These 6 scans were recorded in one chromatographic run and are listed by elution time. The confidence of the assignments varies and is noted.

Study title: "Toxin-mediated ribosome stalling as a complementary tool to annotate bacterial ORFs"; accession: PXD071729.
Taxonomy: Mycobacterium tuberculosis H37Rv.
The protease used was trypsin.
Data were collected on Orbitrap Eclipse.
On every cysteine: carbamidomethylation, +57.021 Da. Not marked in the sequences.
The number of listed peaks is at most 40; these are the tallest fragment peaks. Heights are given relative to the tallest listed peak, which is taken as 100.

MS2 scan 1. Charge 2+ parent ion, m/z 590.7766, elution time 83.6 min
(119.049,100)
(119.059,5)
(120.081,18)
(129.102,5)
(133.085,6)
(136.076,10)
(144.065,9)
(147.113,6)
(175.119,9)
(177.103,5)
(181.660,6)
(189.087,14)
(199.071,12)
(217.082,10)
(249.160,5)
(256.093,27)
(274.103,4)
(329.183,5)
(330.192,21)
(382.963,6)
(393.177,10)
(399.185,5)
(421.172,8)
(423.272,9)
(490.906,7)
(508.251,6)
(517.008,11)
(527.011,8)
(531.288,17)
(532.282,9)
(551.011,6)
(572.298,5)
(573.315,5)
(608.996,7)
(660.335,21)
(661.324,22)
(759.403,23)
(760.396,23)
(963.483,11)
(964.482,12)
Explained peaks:
147.113 y1+
532.282 y5+
661.324 y6+
760.396 y7+
964.482 y9+
217.082 b2+
274.103 b3+
421.172 b4+
129.102 y1-H2O+
329.183 y3-NH3+
199.071 b2-H2O+
256.093 b3-H2O+
189.087 a2+
393.177 a4+
120.081 imm(F)
Top hit: DTGFVEGQ[+0.9840]QAK (prob. 0.60); else DTGFVEGQQ[+0.9840]AK (prob. 0.25); else something else (prob. 0.15)
Positional isomers that this scan does not fully resolve.
Protein: Putative DNA-binding protein Rv0500A (Rv0500A, P9WKT7)

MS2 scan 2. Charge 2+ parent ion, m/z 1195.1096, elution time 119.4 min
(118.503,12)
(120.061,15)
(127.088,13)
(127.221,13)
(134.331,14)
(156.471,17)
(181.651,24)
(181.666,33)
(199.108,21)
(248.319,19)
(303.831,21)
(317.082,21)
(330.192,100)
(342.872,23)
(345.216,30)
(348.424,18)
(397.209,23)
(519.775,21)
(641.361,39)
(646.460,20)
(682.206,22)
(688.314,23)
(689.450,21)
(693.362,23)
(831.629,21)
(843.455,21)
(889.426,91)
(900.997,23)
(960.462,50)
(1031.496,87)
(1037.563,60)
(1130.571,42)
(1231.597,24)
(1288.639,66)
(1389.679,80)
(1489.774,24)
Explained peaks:
889.426 y8+
960.462 y9+
1031.496 y10+
1130.571 y11+
1231.597 y12+
1288.639 y13+
1389.679 y14+
688.314 b7+
397.209 b4-H2O+
199.108 int(PT)
Top hit: VESVSEGVLVTGTVAAPTVGECAR at M+1 (prob. 0.90)
Protein: Uncharacterized protein Rv2926c (Rv2926c, P9WL17)
Order not shown by the fragments: V1-G7, V8-V10, P17-R24

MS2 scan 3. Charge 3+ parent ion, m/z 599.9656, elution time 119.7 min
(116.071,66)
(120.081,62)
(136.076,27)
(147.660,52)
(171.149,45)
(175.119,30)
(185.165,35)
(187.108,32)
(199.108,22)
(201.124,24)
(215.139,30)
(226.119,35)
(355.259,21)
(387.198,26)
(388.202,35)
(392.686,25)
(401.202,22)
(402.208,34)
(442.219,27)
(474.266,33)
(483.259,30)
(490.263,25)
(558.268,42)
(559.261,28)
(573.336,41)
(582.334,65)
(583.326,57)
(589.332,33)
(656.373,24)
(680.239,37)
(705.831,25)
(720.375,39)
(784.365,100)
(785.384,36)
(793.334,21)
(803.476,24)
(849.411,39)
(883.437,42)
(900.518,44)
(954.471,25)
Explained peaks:
116.071 y1+
558.268 b5+
784.365 b7+
392.686 b7++
883.437 b8+
442.219 b8++
954.471 b9+
705.831 b13++
199.108 y2-H2O+
136.076 imm(Y)
Top hit: HYSLGPEVAAEQQVATP at M+1 (prob. 0.90)
Protein: Multidrug efflux system ATP-binding protein Rv1218c (Rv1218c, O86311)
Order not shown by the fragments: H1-G5, P6-E7, A10-Q13, V14-T16

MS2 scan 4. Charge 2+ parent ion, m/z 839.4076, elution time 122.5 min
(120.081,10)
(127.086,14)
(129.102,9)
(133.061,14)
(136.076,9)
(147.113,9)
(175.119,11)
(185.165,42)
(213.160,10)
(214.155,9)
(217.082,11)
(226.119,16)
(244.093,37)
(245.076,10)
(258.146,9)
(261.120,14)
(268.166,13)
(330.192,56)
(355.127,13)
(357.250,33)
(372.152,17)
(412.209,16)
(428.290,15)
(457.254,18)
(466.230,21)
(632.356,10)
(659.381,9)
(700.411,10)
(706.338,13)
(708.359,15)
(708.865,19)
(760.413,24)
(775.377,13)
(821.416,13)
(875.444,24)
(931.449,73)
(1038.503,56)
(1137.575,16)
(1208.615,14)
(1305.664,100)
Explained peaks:
175.119 y1+
632.356 y6+
760.413 y7+
875.444 y8+
1038.503 y9+
1137.575 y10+
1208.615 y11+
1305.664 y12+
244.093 b2+
372.152 b3+
708.359 y13-H2O++
355.127 b3-NH3+
226.119 int(QP)
268.166 int(PAV)
136.076 imm(Y)
708.865 y13-H2O++ isotope
Top hit: DQQPAVYDQLMAAAR at M+1 (prob. 0.99)
Protein: Probable pyruvate, phosphate dikinase PpdK (ppdK, O06579)
Order not shown by the fragments: D1-Q2, L10-A14

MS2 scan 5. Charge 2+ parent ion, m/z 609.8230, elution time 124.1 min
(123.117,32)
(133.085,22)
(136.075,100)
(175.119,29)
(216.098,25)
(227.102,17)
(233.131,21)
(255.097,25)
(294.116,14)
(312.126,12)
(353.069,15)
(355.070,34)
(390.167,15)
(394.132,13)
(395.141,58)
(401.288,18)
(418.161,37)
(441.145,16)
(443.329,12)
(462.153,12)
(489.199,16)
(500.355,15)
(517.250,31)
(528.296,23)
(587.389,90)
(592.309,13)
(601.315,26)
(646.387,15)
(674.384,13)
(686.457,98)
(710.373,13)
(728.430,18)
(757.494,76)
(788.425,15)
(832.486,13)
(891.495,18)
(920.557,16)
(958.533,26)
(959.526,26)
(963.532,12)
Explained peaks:
175.119 y1+
674.384 y6+
788.425 y7+
958.533 y9+
528.296 y10++
233.131 a2+
601.315 parent-NH3++
136.075 imm(Y)
Top hit: YPGLNATEVVR (prob. 0.70); else something else (prob. 0.30)

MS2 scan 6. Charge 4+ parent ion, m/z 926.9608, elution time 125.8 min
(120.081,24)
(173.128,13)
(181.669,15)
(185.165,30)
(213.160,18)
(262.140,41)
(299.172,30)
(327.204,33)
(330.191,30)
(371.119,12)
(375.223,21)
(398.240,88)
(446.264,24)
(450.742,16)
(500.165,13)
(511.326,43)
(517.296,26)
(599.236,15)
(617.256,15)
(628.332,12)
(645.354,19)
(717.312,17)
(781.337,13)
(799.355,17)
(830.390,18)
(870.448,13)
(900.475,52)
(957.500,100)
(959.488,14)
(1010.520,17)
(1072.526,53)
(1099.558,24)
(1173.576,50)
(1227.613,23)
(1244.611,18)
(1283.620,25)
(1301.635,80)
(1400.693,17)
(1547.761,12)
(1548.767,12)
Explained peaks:
262.140 y2+
375.223 y3+
446.264 y4+
517.296 y5+
645.354 y6+
900.475 y9+
450.742 y9++
957.500 y10+
1072.526 y11+
1173.576 y12+
1244.611 y13+
1301.635 y14+
1400.693 y15+
1547.761 y16+
213.160 b2+
327.204 b3+
398.240 b4+
511.326 b5+
870.448 b8+
1099.558 b11+
1227.613 b12+
628.332 y6-NH3+
1283.620 y14-H2O+
1010.520 b10-H2O+
185.165 a2+
299.172 int(INA)
120.081 imm(F)
1548.767 y16+ isotope
Top hit: VINAITEETGAQISIEDDGTVFVGATDGPSAQAAIDK at M+1 (prob. 0.99)
Protein: Polyribonucleotide nucleotidyltransferase (pnp, P9WI57)
Order not shown by the fragments: V1-I2, T6-E8, T9-A11, I13-V21, P29-A31, D36-K37